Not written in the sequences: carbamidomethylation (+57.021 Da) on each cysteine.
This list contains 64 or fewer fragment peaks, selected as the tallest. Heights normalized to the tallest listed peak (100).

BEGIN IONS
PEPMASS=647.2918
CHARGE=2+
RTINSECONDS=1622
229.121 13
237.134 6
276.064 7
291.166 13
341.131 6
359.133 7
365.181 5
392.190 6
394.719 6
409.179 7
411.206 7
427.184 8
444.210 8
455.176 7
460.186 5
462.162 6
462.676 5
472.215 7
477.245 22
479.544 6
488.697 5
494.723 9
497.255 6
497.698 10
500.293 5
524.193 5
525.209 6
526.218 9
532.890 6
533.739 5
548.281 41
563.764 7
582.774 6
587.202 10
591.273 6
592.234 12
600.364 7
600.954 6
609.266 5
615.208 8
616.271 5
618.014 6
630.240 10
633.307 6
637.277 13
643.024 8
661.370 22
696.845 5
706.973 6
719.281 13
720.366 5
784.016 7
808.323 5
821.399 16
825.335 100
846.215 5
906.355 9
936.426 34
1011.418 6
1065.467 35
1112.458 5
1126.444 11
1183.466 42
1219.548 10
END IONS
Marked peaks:
- b2, 229.121
- y3, 291.166
- y7^2, 411.206
- b4-H2O, 455.176
- internal DCIA, 460.186
- y4, 477.245
- y5, 548.281
- y10^2, 582.774
- b5-H2O, 615.208
- y6, 661.370
- y7, 821.399
- y8, 936.426
- y9, 1065.467
Suggested sequence: EVEDCIAWSGK (0.99)
Calculated mass: 1292.5707 Da
Error: -1.3 ppm
Bonds covered: 8 of 10
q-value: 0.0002
Protein: Atz/Trz family protein (BruAb2_0305, Q579E6)
Order not shown by the fragments: S9-K11

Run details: The sample material stems from Brucella abortus. Experimental condition: material: cell lysate; extract: Strep-tag affinity pull-down of MpcA (MagStrep XT beads). For digestion, trypsin was used. The experiment used timsTOF Pro as its mass spectrometer.